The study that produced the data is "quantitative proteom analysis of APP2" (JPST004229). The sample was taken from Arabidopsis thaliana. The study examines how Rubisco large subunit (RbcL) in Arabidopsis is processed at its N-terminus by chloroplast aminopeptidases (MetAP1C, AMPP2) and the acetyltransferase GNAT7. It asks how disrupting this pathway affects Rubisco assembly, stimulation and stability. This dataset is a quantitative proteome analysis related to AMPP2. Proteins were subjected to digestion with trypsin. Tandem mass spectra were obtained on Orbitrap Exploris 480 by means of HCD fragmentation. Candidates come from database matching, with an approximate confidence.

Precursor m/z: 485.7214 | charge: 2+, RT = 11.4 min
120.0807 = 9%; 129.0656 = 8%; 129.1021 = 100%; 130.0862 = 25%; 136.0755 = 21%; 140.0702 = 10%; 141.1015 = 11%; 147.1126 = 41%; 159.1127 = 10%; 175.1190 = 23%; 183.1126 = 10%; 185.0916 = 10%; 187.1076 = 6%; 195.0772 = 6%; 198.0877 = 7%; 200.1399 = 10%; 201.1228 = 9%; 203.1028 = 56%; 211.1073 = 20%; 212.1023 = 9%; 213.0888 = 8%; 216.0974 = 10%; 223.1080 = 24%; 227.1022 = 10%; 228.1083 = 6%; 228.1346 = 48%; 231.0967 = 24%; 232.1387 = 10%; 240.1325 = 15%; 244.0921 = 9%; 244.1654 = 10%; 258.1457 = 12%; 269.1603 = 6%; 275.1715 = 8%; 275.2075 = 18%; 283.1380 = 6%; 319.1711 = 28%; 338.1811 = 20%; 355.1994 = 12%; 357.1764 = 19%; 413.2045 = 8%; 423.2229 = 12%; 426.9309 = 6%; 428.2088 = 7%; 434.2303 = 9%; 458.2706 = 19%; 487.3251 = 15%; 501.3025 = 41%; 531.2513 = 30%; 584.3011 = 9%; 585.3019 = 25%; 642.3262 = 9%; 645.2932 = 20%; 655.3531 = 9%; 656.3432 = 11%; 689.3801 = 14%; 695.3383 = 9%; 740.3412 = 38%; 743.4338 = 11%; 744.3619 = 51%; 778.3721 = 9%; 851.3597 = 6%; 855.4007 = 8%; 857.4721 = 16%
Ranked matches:
- TESTEFEK | 0.60
- ETETSFEK | 0.20
- other | 0.20
More than one sequence is compatible with the scan.
Precursor neutral mass: 969.428 Da
Annotated peaks for the leading candidate:
120.0807 = 9% = imm. F; 129.0656 = 8% = ?; 129.1021 = 100% = y1-H2O; 130.0862 = 25% = y1-NH3; 136.0755 = 21% = ?; 140.0702 = 10% = ?; 141.1015 = 11% = ?; 147.1126 = 41% = y1; 159.1127 = 10% = ?; 175.1190 = 23% = ?; 183.1126 = 10% = ?; 185.0916 = 10% = ?; 187.1076 = 6% = ?; 195.0772 = 6% = ?; 198.0877 = 7% = ?; 200.1399 = 10% = ?; 201.1228 = 9% = ?; 203.1028 = 56% = a2; 211.1073 = 20% = ?; 212.1023 = 9% = ?; 213.0888 = 8% = b2-H2O; 216.0974 = 10% = ?; 223.1080 = 24% = ?; 227.1022 = 10% = ?; 228.1083 = 6% = ?; 228.1346 = 48% = ?; 231.0967 = 24% = b2; 232.1387 = 10% = ?; 240.1325 = 15% = ?; 244.0921 = 9% = ?; 244.1654 = 10% = ?; 258.1457 = 12% = y2-H2O; 269.1603 = 6% = ?; 275.1715 = 8% = ?; 275.2075 = 18% = ?; 283.1380 = 6% = ?; 319.1711 = 28% = ?; 338.1811 = 20% = ?; 355.1994 = 12% = ?; 357.1764 = 19% = ?; 413.2045 = 8% = ?; 423.2229 = 12% = y3; 426.9309 = 6% = ?; 428.2088 = 7% = ?; 434.2303 = 9% = ?; 458.2706 = 19% = ?; 487.3251 = 15% = ?; 501.3025 = 41% = ?; 531.2513 = 30% = ?; 584.3011 = 9% = ?; 585.3019 = 25% = ?; 642.3262 = 9% = ?; 645.2932 = 20% = ?; 655.3531 = 9% = ?; 656.3432 = 11% = ?; 689.3801 = 14% = ?; 695.3383 = 9% = ?; 740.3412 = 38% = y6; 743.4338 = 11% = ?; 744.3619 = 51% = ?; 778.3721 = 9% = ?; 851.3597 = 6% = ?; 855.4007 = 8% = ?; 857.4721 = 16% = ?
Looks chimeric with: VQVNPDGSR (2+), giving y1 175.1190, b2 228.1346, y3 319.1711, y5 531.2513, y6 645.2932, y7 744.3619